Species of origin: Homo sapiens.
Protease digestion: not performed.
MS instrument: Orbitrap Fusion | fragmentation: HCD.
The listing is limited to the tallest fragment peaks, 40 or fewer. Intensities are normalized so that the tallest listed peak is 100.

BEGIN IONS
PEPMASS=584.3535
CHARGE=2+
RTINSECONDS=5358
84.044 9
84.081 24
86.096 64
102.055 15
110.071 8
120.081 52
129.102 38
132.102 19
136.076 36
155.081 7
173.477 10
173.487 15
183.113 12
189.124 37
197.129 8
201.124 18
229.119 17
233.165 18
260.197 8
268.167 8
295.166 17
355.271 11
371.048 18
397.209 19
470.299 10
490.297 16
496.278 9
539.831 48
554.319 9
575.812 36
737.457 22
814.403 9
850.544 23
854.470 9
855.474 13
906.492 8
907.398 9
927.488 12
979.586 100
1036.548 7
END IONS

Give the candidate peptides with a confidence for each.
#1 KLLDIPGLEVA: firm

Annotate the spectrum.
{"Imm-E-H2O": 84.044, "Imm-K-NH3": 84.081, "Imm-L/I": 86.096, "Imm-E": 102.055, "y2": 189.124, "int IPG": 268.167, "b3": 355.271, "int PGLE": 397.209, "b4": 470.299, "b9++": 490.297, "int PGLEV": 496.278, "b10++": 539.831, "b7": 737.457, "b8": 850.544, "b9": 979.586}

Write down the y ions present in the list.
y2.